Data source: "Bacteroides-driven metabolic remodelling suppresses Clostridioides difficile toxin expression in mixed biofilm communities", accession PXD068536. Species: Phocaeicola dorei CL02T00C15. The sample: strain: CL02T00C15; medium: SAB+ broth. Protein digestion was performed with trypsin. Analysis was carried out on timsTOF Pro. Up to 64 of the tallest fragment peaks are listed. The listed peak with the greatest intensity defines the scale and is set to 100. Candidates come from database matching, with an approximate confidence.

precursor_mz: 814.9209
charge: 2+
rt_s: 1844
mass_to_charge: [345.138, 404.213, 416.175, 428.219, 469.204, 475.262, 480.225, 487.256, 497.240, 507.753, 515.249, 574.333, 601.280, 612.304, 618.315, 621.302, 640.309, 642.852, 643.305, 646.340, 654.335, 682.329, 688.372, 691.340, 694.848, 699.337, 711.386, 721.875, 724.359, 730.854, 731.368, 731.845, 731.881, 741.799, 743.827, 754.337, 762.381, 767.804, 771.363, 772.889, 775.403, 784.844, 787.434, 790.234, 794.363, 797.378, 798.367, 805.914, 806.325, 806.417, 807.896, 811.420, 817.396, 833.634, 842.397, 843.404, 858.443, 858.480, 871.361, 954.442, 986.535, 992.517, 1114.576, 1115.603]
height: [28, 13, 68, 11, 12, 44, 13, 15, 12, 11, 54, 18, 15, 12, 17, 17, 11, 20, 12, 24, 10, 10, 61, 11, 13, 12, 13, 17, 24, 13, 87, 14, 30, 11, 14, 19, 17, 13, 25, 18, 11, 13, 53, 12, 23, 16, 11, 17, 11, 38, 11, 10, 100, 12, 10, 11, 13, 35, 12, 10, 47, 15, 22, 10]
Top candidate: SQEAVQQAVNVTQAR
Chance of being right: 0.99
Elemental formula: C66H113N23O25
Theoretical neutral mass: 1627.8278 Da
Matched intensity: 42%
Backbone bonds with an ion: 9 of 14
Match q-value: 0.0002
Measured neutral mass: 1627.827 Da
Matched peaks:
| m/z | ion |
|---|---|
| 345.138 | b(3) |
| 416.175 | b(4) |
| 475.262 | y(4) |
| 497.240 | b(5)-H2O |
| 515.249 | b(5) |
| 574.333 | y(5) |
| 642.852 | y(12)++ |
| 643.305 | b(6) |
| 688.372 | y(6) |
| 754.337 | b(7)-NH3 |
| 771.363 | b(7) |
| 787.434 | y(7) |
| 805.914 | precursor-H2O++ |
| 806.417 | precursor-NH3++ |
| 842.397 | b(8) |
| 858.480 | y(8) |
| 986.535 | y(9) |
| 1114.576 | y(10) |